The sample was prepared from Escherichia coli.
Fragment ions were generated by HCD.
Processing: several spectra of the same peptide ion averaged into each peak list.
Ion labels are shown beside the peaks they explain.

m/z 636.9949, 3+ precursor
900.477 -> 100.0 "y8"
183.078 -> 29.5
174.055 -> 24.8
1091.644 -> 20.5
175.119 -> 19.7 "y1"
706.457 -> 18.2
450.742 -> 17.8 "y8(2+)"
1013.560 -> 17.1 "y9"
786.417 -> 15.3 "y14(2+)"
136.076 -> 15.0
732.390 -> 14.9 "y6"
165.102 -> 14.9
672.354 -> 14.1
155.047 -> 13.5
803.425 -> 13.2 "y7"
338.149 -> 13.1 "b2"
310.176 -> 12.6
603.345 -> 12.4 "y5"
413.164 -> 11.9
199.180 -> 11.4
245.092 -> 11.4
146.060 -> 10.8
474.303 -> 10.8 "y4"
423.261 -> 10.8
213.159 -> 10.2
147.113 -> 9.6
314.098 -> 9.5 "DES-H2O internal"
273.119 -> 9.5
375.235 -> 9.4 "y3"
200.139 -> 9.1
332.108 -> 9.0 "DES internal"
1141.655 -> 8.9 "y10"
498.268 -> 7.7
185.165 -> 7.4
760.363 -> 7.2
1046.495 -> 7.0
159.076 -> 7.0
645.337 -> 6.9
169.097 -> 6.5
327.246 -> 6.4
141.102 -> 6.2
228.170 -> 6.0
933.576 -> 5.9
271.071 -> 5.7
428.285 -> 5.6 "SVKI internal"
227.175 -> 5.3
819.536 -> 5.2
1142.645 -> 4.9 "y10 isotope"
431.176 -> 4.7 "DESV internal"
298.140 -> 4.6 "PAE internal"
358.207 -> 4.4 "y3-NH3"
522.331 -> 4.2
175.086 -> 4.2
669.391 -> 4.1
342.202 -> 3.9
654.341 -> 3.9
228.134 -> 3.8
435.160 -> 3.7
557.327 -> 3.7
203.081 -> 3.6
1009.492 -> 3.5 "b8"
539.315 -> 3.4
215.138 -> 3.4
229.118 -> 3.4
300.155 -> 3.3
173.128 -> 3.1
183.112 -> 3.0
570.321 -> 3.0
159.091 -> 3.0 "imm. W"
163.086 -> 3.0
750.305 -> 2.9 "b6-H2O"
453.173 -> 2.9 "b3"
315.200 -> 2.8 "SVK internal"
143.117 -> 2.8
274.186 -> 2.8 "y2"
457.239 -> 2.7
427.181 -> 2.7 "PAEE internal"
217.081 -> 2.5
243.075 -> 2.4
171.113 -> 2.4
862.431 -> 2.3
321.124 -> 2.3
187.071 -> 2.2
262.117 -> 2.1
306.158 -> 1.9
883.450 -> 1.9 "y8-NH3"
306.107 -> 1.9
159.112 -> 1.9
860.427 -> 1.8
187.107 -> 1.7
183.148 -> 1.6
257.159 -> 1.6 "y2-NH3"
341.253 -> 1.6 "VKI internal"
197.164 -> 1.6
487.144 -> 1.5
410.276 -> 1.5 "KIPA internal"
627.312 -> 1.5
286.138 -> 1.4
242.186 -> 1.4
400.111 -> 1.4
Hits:
1. FW[Trp->Kynurenin]DESVKIPAEEVTVR (prob. 0.99)
Monoisotopic mass: 1907.9629 Da
Matched intensity: 42%
Species: Escherichia coli
Residues the ladder does not order: F1-W2, E4-V6